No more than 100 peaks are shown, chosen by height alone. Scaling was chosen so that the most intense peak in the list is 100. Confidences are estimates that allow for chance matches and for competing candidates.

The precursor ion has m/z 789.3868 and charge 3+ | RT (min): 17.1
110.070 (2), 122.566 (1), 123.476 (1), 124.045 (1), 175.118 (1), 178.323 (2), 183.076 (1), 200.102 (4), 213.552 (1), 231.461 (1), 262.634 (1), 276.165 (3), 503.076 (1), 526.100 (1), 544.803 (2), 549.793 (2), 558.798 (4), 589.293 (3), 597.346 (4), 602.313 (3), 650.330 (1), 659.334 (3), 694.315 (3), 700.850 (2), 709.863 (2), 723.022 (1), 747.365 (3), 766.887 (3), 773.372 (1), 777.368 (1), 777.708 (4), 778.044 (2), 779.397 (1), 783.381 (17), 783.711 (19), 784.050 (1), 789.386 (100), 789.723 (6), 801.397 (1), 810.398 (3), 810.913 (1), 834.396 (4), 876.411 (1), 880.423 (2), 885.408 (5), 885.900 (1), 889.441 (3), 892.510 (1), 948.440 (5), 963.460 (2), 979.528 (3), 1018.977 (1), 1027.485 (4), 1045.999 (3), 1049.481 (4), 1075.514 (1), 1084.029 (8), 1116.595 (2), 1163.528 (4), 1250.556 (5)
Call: AQIQRPPTSHSNTNSGTPSETR [near certain]
PTMs: none; Calculated mass: 2365.1371 Da; Cleavages seen: 15 of 21; Observed mass: 2365.139 Da; Order not shown by the fragments: A1-Q2, P6-T8, G16-T17, P18-E20
Explained peaks: 175.118 y1; 276.165 y2; 589.293 y5; 747.365 y7; 834.396 y8; 948.440 y9; 1049.481 y10; 1163.528 y11; 1250.556 y12; 694.315 y13^2; 885.408 y17^2; 963.460 y18^2; 1027.485 y19^2; 1084.029 y20^2; 723.022 y20^3; 200.102 b2; 597.346 b5; 892.510 b8; 979.528 b9; 1116.595 b10; 558.798 b10^2; 602.313 b11^2; 659.334 b12^2; 709.863 b13^2; 766.887 b14^2; 810.398 b15^2; 889.441 b17^2; 1045.999 b20^2; 876.411 y17-H2O^2; 1018.977 y19-NH3^2; 1075.514 y20-NH3^2; 183.076 b2-NH3; 549.793 b10-H2O^2; 650.330 b12-H2O^2; 700.850 b13-H2O^2; 801.397 b15-H2O^2; 880.423 b17-H2O^2; 783.381 prec-H2O^3; 789.386 prec^3; 110.070 immonium H; 783.711 prec-H2O^3+i; 784.050 prec-H2O^3+2i; 789.723 prec^3+i

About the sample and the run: Species listed for the study: Yarrowia lipolytica and Rhodotorula toruloides. Sample details: strain: IFO0880; material: cells; method: label-free data-dependent acquisition, Orbitrap Fusion Lumos. Digestion enzyme: trypsin. Fragmentation: HCD.